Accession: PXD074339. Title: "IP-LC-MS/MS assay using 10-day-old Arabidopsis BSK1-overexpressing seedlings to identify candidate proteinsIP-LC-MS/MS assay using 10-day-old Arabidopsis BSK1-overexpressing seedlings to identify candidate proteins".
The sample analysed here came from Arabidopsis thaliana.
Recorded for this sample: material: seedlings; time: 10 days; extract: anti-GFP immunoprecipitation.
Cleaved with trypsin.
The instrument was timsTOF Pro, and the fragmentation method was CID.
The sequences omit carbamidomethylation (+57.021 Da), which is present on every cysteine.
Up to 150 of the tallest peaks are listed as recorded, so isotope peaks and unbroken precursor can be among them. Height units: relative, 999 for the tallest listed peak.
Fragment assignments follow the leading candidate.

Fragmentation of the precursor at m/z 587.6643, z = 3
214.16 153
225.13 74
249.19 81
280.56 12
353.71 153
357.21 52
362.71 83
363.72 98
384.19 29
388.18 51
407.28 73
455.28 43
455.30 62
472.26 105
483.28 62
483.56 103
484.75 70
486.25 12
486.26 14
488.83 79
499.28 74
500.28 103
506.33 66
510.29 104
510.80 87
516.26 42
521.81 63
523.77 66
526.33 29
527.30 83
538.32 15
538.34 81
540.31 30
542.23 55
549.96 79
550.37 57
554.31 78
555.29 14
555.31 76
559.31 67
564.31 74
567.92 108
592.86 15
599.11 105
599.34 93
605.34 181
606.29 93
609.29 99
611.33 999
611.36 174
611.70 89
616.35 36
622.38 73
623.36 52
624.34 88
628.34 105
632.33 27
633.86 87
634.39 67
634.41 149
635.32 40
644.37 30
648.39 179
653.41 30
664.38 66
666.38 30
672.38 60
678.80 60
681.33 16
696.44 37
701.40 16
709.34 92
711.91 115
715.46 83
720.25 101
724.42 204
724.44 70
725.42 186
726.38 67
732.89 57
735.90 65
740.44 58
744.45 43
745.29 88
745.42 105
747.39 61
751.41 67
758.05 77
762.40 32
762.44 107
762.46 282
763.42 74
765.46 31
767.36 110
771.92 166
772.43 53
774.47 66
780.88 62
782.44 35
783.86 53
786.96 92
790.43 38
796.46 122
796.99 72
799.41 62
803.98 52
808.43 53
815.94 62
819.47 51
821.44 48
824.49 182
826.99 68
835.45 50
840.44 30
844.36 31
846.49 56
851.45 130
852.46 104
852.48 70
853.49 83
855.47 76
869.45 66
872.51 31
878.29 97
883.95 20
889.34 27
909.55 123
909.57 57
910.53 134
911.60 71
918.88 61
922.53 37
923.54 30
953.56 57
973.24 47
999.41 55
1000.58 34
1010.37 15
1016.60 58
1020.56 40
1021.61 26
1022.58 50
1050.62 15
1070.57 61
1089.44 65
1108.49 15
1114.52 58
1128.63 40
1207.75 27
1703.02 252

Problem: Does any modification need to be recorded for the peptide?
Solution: No, nothing to report.

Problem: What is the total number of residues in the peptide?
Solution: 15 residues long.

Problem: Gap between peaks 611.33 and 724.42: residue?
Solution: It works out to 113.09, which fits leucine or isoleucine (L/I) (residue mass 113.08).

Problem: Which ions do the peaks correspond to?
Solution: {"506.33": "y4", "634.39": "y5", "762.44": "y6", "909.55": "y7", "483.28": "b4", "554.31": "b5", "611.33": "b6", "724.42": "b7", "362.71": "b7^2", "852.48": "b8", "500.28": "b9^2", "564.31": "b10^2", "628.34": "b11^2", "751.41": "b13^2", "745.42": "y6-NH3", "1020.56": "y8-NH3", "353.71": "b7-H2O^2", "835.45": "b8-NH3", "555.29": "b10-H2O^2", "455.28": "a4", "725.42": "b7 M+1"}

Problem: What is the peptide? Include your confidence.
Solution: RQPTAGLQFQQVFLK
Certainty: 0.99